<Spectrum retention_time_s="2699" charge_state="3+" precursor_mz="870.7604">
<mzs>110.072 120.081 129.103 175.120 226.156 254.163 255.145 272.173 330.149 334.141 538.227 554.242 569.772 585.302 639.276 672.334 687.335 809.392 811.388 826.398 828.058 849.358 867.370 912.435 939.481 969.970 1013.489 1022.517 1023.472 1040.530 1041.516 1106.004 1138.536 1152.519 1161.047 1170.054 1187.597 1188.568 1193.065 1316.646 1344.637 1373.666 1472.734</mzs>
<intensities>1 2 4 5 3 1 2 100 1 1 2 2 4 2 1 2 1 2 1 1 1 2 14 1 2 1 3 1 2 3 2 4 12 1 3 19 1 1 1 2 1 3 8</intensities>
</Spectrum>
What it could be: {"KPPSEASELTFEGVPMTHSPTDPR": 0.99}
Chemical formula: C113H176N30O39S | Calculated mass: 2609.2432 Da | Precursor mass error: +6.2 ppm | Source protein: Myosin light chain kinase 2, skeletal/cardiac muscle (MYLK2, Q9H1R3) | Residues: 166-189 | Stretches of unproven order: P3-E8, P15-T17, P20-D22
What each peak is: 175.12 (y1); 272.17 (y2); 585.30 (y5); 672.33 (y6); 809.39 (y7); 1138.54 (y10); 569.77 (y10^2+); 1193.07 (y22^2+); 828.06 (y23^3+); 226.16 (b2); 826.40 (b8); 939.48 (b9); 1040.53 (b10); 1187.60 (b11); 1316.65 (b12); 1373.67 (b13); 687.34 (b13^2+); 1472.73 (b14); 969.97 (b18^2+); 1013.49 (b19^2+); 1170.05 (b22^2+); 254.16 (y2-H2O); 255.15 (y2-NH3); 1023.47 (y9-H2O); 1022.52 (b10-H2O); 1161.05 (b22-H2O^2+); 330.15 (internal PMT); 334.14 (internal FEG); 554.24 (internal PMTHS); 110.07 (H immonium); 120.08 (F immonium)

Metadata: Taxon: Homo sapiens. Digested with trypsin. These are HCD spectra.